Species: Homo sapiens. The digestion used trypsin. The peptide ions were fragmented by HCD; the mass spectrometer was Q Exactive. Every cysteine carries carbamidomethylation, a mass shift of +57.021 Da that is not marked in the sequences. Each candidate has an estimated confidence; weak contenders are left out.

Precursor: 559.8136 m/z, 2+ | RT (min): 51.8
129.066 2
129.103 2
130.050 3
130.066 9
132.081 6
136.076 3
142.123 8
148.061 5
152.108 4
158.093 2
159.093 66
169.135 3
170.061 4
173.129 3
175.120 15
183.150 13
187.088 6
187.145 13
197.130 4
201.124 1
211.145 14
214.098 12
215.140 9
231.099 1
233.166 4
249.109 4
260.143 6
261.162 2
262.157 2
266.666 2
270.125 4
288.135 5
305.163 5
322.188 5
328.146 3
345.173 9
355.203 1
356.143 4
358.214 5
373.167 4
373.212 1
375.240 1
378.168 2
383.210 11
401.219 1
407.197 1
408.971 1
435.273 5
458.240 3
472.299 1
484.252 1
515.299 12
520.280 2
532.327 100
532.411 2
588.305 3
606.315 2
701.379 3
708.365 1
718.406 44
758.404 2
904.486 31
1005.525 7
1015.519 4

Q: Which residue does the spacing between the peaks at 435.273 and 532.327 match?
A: The spacing comes out at 97.054. That corresponds to proline (P), residue mass 97.053.

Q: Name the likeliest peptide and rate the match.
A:
1. LTWWPLFR, probability 99%

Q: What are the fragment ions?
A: 158.093 y_1-NH3, 159.093 immonium W, 175.120 y_1, 183.150 PL-CO internal, 187.145 a_2, 197.130 b_2-H2O, 211.145 PL internal, 215.140 b_2, 233.166 LF-CO internal, 260.143 TW-CO internal, 261.162 LF internal, 266.666 y_4²⁺, 270.125 TW-H2O internal, 288.135 TW internal, 305.163 y_2-NH3, 322.188 y_2, 345.173 WW-CO internal, 358.214 PLF internal, 373.167 WW internal, 383.210 b_3-H2O, 401.219 b_3, 435.273 y_3, 515.299 y_4-NH3, 532.327 y_4, 701.379 y_5-NH3, 718.406 y_5, 904.486 y_6, 1005.525 y_7

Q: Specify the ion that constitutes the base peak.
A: m/z 532.327 represents y_4, namely the last 4 residues (PLFR), charge 1+.

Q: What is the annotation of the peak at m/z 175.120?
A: The ion at m/z 175.120 is y_1, corresponding to the last residue (R), charge 1+.

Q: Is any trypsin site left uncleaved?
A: Zero missed sites.